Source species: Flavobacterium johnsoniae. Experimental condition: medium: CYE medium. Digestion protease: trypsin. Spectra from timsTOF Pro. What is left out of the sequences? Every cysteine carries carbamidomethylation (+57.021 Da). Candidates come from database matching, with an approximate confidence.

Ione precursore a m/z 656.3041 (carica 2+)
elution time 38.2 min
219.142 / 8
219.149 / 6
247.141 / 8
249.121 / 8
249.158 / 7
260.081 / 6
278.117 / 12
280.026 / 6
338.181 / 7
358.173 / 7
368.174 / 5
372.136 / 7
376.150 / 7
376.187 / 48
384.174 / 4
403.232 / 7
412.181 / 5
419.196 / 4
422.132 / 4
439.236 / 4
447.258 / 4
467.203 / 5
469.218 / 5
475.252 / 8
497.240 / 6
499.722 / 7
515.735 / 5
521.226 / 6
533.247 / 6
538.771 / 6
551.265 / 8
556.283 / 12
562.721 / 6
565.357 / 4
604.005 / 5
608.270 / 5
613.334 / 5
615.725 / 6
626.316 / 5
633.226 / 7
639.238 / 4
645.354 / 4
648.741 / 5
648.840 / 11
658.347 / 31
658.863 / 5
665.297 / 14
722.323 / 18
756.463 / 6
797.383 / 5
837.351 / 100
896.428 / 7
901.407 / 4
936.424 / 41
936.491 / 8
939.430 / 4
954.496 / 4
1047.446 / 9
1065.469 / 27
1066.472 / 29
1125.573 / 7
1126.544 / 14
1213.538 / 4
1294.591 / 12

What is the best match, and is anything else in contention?
VFEVN[+0.9840]GNMSSAR (very strong, 99%)

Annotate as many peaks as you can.
219.149  a2
247.141  b2
358.173  b3-18
376.187  b3
447.258  a4
475.252  b4
533.247  y5-18
551.265  y5
665.297  y6
722.323  y7
837.351  y8
936.424  y9
1047.446  y10-18
1065.469  y10
1066.472  y10 M+1

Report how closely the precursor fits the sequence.
Error in ppm: +0.9 (calculated m/z 656.3035).